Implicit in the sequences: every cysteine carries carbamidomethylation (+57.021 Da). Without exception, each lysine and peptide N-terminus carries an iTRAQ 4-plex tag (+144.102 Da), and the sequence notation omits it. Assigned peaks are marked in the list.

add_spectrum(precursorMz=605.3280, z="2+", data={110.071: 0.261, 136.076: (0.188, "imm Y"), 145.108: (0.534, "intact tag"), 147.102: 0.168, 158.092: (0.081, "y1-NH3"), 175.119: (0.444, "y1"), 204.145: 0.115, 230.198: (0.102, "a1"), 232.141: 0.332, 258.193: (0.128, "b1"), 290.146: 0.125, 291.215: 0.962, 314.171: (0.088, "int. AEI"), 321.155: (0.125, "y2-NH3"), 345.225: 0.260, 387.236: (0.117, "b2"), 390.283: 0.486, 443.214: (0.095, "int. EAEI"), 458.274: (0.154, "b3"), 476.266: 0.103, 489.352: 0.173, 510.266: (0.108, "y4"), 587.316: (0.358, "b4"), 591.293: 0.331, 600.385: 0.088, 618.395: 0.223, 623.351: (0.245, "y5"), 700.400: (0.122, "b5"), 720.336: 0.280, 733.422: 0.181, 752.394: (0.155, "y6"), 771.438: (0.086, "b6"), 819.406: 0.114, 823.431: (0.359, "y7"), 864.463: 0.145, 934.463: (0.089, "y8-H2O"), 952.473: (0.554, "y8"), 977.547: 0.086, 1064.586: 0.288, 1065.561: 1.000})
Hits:
  LEAEIATYR: highly likely, 90%
Mods: only the fixed ones; Elemental formula: C51[13C]3H88N13[15N]O17; Error: -9.0 ppm; Intensity explained: 42%; Backbone bonds with an ion: 7 of 8; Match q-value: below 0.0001; Protein match: Keratin, type I cytoskeletal 18 (Krt18, P05784); Location: 366-374; Organism: Mus musculus

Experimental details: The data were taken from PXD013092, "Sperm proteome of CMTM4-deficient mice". The sample was prepared from Mus musculus. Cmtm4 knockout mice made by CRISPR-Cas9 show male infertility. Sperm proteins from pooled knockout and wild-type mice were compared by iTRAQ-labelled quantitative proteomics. Conditions of this sample: material: sperm; itraq mix: Cmtm4 knockout and wild type. The proteins had been digested by trypsin. The instrument in this experiment was Q Exactive.